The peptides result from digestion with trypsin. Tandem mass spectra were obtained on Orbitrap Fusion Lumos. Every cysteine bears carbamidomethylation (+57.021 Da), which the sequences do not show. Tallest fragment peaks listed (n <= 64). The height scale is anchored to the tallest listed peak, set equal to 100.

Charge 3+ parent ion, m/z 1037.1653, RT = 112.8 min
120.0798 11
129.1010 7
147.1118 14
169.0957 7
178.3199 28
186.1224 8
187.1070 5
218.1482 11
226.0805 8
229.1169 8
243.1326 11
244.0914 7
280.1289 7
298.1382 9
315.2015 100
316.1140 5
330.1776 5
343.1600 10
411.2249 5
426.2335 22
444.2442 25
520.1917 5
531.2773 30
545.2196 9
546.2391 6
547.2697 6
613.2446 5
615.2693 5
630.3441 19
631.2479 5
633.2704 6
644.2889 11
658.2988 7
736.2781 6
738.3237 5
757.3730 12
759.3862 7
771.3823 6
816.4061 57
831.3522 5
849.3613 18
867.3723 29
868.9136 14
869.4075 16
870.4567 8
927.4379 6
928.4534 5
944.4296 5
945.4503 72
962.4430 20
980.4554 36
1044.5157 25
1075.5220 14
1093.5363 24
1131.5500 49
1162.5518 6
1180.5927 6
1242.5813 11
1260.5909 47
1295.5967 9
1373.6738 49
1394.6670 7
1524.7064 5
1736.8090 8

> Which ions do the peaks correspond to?
y1 = 147.1118; y2 = 218.1482; y3 = 315.2015; y4 = 444.2442; y5 = 531.2773; y6 = 630.3441; y7 = 759.3862; y8 = 816.4061; y9 = 945.4503; y10 = 1044.5157; y11 = 1131.5500; y12 = 1260.5909; y13 = 1373.6738; b7 = 738.3237; b8 = 867.3723; b9 = 980.4554; b10 = 1093.5363; b12 = 1295.5967; b13 = 1394.6670; b16 = 1736.8090; y1-H2O = 129.1010; y4-H2O = 426.2335; y9-H2O = 927.4379; y12-H2O = 1242.5813; b3-H2O = 330.1776; b8-H2O = 849.3613; b9-H2O = 962.4430; b10-H2O = 1075.5220; b11-H2O = 1162.5518; int PA = 169.0957; int SV = 187.1070; int EN-H2O = 226.0805; int VE = 229.1169; int EI = 243.1326; int EN = 244.0914; int EPA-H2O = 280.1289; int EPA = 298.1382; int EGE = 316.1140; int VEN = 343.1600; immonium F = 120.0798

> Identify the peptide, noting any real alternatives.
LSFSSSEEIISN(deam)VENVLESVEGEVSEPAK (firm)

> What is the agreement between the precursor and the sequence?
Calculated m/z: 1037.1697; error: -4.3 ppm.

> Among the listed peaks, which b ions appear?
b7, b8, b9, b10, b12, b13 and b16.

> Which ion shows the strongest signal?
m/z 315.2015 is labelled y3, which refers to the last 3 residues (PAK), charge 1+.